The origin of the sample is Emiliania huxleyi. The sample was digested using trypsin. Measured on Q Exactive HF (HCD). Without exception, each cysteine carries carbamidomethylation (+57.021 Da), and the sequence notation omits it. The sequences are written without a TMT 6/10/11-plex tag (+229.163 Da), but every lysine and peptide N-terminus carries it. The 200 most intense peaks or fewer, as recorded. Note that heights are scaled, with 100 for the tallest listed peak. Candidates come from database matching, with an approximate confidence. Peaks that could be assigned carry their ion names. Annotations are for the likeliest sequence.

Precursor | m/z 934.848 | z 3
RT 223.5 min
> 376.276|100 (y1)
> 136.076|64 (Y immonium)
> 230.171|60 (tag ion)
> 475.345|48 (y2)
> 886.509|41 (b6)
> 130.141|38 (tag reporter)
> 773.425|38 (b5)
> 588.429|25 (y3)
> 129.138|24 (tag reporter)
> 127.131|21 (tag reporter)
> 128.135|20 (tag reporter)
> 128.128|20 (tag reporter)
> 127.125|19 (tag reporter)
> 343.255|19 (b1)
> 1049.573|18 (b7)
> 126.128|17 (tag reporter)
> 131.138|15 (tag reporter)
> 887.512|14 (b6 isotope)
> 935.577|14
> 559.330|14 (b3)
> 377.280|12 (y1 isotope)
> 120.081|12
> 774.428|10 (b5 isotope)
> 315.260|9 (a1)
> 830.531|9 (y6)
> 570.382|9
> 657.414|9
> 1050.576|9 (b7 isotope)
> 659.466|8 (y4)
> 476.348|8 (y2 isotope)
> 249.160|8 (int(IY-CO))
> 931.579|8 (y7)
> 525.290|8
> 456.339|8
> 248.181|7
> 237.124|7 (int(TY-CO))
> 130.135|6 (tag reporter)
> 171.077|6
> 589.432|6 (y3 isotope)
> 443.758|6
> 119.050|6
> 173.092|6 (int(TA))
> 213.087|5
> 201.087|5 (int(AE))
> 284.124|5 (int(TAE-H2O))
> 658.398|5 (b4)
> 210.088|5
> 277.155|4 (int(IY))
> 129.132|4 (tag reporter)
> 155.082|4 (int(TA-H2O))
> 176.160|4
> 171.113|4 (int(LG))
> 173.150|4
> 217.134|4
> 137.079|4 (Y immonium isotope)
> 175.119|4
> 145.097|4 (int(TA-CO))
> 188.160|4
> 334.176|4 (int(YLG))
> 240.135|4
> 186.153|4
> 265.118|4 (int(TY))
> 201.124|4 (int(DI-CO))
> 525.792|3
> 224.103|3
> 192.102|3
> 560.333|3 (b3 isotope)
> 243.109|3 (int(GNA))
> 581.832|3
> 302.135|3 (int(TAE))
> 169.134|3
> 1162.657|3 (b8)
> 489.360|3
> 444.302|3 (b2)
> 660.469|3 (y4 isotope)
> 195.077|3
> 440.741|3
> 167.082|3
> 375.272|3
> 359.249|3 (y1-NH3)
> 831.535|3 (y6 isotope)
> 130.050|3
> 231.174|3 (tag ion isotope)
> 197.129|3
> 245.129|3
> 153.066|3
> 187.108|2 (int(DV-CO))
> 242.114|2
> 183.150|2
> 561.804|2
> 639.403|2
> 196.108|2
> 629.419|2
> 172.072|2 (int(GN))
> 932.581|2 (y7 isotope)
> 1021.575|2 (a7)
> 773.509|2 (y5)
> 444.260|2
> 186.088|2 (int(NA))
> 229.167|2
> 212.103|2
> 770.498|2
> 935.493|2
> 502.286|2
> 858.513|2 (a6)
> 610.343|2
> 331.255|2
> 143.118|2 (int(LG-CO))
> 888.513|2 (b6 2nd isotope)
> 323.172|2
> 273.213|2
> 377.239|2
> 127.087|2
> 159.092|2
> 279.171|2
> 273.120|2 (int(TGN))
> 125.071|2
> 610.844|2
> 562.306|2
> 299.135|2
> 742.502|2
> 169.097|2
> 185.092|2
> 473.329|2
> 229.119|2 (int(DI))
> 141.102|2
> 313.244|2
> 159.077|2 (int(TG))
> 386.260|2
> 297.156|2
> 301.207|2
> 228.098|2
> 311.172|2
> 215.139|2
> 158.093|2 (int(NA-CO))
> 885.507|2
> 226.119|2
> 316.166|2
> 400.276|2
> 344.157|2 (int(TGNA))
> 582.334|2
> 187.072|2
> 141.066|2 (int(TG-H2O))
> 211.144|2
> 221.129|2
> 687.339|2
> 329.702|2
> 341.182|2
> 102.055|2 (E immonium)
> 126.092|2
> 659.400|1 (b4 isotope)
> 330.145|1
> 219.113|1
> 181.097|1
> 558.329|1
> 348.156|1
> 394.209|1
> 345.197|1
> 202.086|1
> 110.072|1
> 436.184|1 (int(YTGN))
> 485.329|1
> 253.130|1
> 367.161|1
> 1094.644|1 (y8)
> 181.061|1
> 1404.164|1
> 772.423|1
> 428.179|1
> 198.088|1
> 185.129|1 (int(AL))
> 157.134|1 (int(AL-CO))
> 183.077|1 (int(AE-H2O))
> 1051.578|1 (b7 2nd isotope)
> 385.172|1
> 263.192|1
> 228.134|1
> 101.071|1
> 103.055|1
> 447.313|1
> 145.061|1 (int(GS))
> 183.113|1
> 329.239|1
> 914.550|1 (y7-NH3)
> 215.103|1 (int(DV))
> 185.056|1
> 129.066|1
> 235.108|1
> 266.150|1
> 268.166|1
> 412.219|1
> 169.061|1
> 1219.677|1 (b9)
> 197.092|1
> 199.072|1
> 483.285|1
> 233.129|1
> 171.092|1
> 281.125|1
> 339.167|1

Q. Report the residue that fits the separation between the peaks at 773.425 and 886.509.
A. Subtraction gives 113.084, which matches the residue mass of leucine or isoleucine (L/I) (113.084).

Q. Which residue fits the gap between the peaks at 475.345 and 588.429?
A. A difference of 113.084 is observed; it matches leucine or isoleucine (L/I), residue mass 113.084.

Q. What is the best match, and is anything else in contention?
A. LTDVDIYLGSTAETYTGNALVK
P(correct): 0.99

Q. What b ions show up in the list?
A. b1, b2, b3, b4, b5, b6, b7, b8 and b9.